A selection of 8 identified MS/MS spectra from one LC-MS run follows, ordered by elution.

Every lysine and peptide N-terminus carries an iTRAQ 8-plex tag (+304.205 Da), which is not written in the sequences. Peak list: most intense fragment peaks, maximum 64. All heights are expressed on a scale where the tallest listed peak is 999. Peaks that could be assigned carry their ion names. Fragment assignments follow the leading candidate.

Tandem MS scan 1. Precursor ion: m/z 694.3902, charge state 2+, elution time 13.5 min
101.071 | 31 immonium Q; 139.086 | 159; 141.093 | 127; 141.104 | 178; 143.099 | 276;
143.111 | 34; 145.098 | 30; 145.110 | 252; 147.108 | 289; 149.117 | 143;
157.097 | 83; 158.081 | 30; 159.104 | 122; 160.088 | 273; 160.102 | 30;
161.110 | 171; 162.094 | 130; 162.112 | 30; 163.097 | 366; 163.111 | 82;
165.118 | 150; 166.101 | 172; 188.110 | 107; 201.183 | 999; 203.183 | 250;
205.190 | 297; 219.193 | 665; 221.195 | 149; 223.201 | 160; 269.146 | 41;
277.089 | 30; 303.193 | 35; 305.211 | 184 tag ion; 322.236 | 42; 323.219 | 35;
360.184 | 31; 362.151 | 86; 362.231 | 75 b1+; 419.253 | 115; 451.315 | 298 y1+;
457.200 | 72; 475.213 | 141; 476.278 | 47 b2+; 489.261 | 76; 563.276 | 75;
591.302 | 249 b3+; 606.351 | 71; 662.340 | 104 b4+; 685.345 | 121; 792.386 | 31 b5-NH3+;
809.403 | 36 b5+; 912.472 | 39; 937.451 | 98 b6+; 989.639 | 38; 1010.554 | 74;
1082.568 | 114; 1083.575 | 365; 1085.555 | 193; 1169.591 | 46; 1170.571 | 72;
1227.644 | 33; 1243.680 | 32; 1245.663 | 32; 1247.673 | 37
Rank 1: GNDAFQK
Estimated confidence: high

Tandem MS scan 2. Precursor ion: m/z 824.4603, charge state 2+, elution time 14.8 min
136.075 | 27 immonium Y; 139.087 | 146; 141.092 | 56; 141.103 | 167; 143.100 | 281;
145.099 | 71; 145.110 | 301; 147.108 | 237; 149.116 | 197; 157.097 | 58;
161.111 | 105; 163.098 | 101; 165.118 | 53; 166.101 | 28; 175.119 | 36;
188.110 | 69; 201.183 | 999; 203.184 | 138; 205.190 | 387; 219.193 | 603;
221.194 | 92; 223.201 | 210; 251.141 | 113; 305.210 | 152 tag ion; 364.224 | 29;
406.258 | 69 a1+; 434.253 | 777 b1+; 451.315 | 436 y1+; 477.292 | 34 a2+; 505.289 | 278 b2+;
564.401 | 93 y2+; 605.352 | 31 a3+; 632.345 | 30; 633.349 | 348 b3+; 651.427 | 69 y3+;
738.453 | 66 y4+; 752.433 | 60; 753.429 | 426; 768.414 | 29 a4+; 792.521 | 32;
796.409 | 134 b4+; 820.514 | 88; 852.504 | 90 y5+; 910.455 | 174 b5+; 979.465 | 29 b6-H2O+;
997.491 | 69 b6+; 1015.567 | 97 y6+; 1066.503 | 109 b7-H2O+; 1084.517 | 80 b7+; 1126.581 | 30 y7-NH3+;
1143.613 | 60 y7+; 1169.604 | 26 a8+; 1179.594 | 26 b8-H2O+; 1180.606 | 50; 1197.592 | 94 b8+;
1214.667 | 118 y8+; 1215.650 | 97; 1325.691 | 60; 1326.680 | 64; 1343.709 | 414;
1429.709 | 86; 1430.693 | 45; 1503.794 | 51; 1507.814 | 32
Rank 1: EAQYNSSLK
Estimated confidence: very high

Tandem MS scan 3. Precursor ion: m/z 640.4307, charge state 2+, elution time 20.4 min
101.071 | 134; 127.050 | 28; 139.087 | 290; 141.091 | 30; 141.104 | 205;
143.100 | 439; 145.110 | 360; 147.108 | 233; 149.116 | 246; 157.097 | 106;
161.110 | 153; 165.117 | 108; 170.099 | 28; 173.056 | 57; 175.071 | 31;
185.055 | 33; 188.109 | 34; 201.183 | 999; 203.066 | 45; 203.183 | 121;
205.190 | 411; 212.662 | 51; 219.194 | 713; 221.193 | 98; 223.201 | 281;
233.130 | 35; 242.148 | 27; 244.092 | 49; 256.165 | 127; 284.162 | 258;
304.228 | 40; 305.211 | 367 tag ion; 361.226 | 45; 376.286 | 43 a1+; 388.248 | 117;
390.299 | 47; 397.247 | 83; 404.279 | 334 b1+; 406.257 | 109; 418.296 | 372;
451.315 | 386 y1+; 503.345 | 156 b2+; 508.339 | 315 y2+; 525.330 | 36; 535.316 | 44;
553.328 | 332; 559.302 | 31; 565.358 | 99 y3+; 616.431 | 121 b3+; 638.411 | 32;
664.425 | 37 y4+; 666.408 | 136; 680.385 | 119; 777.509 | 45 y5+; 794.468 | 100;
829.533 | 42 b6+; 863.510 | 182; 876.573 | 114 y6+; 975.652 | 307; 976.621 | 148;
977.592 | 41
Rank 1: VVLVGGK
Estimated confidence: very high

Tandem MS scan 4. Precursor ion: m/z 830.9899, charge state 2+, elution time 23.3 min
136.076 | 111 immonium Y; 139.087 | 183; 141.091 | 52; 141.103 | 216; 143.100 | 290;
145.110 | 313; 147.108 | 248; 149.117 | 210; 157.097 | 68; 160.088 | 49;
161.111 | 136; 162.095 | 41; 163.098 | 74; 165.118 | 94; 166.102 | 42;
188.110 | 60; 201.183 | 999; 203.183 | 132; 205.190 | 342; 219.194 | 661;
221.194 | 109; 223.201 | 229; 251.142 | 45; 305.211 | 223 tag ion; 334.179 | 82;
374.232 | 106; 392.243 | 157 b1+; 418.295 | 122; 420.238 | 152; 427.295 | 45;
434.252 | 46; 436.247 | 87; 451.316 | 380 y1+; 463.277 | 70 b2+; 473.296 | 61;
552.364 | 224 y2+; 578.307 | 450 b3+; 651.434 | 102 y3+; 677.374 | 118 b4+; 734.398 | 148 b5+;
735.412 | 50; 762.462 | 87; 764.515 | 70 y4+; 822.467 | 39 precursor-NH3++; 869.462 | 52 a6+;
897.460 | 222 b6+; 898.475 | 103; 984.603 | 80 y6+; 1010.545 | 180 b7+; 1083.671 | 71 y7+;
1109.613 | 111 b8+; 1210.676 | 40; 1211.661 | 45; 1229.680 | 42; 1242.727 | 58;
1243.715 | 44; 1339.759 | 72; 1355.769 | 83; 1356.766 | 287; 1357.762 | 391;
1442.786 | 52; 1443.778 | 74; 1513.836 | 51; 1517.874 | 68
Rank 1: SADVGYLVTK
Estimated confidence: very high

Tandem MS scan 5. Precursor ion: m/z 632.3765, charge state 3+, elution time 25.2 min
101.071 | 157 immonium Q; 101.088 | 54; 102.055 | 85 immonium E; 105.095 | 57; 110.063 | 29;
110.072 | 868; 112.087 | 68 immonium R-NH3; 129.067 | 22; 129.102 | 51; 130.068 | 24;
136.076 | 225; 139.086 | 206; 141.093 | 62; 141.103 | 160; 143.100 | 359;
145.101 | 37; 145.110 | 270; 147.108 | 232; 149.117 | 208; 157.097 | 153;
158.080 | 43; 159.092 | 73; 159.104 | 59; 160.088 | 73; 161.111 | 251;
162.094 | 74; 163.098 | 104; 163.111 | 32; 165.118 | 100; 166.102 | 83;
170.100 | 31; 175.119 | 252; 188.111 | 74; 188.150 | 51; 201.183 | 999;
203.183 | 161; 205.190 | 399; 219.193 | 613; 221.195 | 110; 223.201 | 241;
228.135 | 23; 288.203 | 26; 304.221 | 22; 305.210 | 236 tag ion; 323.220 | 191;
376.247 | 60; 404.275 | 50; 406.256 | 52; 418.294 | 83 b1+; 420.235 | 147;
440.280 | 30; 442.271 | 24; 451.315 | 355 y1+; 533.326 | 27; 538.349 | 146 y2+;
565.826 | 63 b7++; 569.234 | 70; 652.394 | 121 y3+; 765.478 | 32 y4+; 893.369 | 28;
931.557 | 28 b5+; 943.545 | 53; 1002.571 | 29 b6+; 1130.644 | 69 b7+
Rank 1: LRDLEAQLNSK
Estimated confidence: high

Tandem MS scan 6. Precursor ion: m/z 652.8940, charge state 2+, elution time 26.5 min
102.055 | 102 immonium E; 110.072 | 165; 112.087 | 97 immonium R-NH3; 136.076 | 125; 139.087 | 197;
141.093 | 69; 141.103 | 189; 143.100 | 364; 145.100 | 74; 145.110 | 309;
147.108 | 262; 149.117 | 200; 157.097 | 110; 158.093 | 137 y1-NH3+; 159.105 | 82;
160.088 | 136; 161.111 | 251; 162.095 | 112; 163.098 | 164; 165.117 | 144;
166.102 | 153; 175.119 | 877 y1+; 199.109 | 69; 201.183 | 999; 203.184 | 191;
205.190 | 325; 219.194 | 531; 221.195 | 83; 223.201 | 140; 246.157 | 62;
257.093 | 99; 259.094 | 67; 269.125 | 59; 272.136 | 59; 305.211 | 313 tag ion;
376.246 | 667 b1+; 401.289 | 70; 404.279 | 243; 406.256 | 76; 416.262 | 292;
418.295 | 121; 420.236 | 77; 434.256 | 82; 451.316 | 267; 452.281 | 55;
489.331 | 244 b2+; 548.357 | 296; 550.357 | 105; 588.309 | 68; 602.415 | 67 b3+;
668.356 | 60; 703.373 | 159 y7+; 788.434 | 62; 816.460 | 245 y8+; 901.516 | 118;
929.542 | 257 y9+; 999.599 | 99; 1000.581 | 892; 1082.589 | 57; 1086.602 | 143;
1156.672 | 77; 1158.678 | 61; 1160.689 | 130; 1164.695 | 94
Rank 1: AIISALGAER
Estimated confidence: high

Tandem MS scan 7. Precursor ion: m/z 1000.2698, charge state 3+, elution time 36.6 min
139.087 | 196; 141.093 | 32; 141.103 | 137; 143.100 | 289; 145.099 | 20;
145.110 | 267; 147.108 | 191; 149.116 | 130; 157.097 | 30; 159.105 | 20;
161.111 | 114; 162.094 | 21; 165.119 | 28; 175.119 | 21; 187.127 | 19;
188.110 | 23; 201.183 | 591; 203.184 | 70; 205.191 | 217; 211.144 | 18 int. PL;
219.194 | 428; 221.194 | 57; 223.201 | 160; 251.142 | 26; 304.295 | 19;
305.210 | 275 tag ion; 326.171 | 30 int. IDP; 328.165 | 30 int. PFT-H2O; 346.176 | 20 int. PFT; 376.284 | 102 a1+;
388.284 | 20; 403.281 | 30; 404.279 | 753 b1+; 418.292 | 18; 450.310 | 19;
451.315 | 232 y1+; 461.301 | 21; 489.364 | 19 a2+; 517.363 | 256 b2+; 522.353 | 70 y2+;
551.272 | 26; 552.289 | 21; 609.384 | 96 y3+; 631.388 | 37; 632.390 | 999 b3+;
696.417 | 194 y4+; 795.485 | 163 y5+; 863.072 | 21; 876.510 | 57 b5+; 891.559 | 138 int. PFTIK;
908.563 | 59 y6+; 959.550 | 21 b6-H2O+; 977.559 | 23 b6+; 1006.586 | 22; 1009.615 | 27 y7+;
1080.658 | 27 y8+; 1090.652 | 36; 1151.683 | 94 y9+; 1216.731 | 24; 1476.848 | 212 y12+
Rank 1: VIDPFTIKPLDAATIVSSAK
Estimated confidence: very high

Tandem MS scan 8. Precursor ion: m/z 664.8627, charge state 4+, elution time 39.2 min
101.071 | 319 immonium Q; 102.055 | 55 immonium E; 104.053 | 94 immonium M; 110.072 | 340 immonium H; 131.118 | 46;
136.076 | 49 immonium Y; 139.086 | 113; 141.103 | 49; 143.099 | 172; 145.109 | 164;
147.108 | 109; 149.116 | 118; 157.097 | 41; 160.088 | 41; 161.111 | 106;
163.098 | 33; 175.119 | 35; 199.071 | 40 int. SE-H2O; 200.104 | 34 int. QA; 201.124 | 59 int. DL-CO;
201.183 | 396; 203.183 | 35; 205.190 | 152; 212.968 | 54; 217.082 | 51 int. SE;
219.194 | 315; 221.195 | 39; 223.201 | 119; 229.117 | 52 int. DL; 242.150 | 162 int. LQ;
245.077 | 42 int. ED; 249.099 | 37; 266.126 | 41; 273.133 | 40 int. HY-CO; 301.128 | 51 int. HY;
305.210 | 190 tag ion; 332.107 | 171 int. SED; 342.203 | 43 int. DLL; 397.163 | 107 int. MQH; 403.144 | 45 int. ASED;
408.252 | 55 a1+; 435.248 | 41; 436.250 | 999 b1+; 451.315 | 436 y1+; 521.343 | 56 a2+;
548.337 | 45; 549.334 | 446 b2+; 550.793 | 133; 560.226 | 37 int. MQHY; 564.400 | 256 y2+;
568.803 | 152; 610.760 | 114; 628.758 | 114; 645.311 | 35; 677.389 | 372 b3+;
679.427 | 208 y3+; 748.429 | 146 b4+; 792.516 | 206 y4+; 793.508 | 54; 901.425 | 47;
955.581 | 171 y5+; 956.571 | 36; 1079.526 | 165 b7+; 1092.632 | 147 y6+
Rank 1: MLQASEDLLMQHYIDLK
Estimated confidence: very high

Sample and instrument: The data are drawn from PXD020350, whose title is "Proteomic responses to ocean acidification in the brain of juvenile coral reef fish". The biological material was derived from Acanthochromis polyacanthus. Conditions of this sample: material: whole brain; time: juvenile, 5 weeks old; extract: protein, tryptic peptides, SCX fractionated; mixed channels: control and elevated CO2 (short-term, long-term, inter-generational) for sensitive and tolerant parental phenotypes. Protease used: trypsin. What were the spectra measured on? Q Exactive HF.